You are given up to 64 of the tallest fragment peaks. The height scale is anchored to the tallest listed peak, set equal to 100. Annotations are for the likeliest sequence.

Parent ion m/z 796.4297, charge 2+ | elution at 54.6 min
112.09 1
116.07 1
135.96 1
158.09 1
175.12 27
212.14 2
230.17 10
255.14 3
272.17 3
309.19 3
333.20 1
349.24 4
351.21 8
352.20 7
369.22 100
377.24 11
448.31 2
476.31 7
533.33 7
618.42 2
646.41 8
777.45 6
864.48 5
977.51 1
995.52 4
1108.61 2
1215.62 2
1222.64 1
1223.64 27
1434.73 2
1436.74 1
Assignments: 175.12 = y(1) +R, 272.17 = y(2) +P, 369.22 = y(3) +P, 1215.62 = y(11), 377.24 = b(1) +(+229.16)-F, 476.31 = b(2) +V, 533.33 = b(3) +G, 646.41 = b(4) +L, 777.45 = b(5) +M, 864.48 = b(6) +S, 995.52 = b(7) +M, 1108.61 = b(8) +I, 1223.64 = b(9) +D, 158.09 = y(1)-NH3, 255.14 = y(2)-NH3, 351.21 = y(3)-H2O, 352.20 = y(3)-NH3, 977.51 = b(7)-H2O, 349.24 = a(1), 448.31 = a(2), 618.42 = a(4), 112.09 = Imm-R-NH3, 230.17 = whole tag
Assignment: (+229.16)-FVGLMSMIDPPR
Confidence: 0.99
Modified residues: a TMT 6/10/11-plex tag on the N-terminus | Calculated mass: 1590.8465 Da | Precursor error: -1.0 ppm | Intensity explained: 95% | Neutral mass: 1590.845 Da | Order not shown by the fragments: none

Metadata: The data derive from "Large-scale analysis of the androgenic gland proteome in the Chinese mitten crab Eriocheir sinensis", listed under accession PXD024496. Source species: Eriocheir sinensis. Sample conditions: material: androgenic gland. Cleaved with trypsin. Fragmentation: HCD; instrument: Q Exactive HF.